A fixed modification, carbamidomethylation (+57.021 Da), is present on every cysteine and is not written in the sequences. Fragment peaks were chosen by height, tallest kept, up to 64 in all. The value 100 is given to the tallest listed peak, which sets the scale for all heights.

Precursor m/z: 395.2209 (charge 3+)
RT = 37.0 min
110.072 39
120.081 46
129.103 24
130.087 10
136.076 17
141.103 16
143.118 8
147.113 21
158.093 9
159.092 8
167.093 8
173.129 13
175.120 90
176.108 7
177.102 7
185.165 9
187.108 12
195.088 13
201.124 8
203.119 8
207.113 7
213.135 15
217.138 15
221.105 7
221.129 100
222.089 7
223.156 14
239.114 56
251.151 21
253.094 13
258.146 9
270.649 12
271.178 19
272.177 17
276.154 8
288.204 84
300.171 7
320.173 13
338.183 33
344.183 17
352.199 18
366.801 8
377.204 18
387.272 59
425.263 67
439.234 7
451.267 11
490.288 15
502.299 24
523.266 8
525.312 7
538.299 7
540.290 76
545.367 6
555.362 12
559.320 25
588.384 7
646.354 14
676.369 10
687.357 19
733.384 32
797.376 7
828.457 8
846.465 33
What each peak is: y1 = 175.120; y2 = 288.204; y3 = 387.272; y4 = 502.299; y5 = 559.320; y6 = 646.354; y7 = 733.384; y8 = 846.465; b2 = 201.124; b3 = 338.183; b4 = 451.267; b5 = 538.299; b8 = 797.376; y1-NH3 = 158.093; y2-NH3 = 271.178; y8-H2O = 828.457; b3-H2O = 320.173; a2 = 173.129; internal-THL = 352.199; internal-THLS = 439.234; imm. H = 110.072
Leading candidate: VTHLSSGDVLR (99%)
Molecular formula: C50H86N16O17
Calculated monoisotopic mass: 1182.6357 Da
Mass error: +4.4 ppm
Matched intensity: 41%
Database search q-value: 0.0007
Neutral mass: 1182.641 Da
Residues whose order the peaks leave open: V1-T2

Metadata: Protease for the digest: trypsin. Instrument of acquisition: Orbitrap Fusion Lumos.